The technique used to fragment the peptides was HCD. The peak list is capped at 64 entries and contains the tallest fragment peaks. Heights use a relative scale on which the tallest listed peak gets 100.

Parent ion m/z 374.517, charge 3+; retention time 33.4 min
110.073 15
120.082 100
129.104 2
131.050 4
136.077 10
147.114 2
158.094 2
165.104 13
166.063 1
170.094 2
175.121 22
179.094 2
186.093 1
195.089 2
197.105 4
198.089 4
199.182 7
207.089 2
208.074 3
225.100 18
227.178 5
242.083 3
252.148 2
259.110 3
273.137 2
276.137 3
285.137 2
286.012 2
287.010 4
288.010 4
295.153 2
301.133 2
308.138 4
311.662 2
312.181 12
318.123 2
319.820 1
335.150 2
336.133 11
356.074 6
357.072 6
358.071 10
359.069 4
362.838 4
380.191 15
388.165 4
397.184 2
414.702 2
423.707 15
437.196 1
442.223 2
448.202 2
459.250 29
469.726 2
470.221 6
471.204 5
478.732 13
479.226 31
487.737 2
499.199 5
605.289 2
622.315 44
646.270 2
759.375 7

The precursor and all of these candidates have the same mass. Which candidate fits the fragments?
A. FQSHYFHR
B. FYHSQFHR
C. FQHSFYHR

Candidate A.

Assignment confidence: 99%
Annotated peaks: 120.082 imm(F), 622.315 y4, 479.226 y7-NH3²⁺, 459.250 y3, 175.121 y1, 225.100 SH internal, 380.191 y5²⁺, 423.707 y6²⁺, 110.073 imm(H), 478.732 y7-H2O²⁺, 312.181 y2, 136.077 imm(Y), 759.375 y5, 197.105 SH-CO internal, 388.165 SHY internal, 276.137 b2, 259.110 b2-NH3, 311.662 y4²⁺, 301.133 HY internal, 605.289 y4-NH3, 487.737 y7²⁺, 295.153 y2-NH3, 646.270 b5-NH3, 273.137 HY-CO internal, 285.137 FH internal, 414.702 y6-H2O²⁺, 448.202 HYF internal, 207.089 SH-H2O internal, 158.094 y1-NH3, 442.223 y3-NH3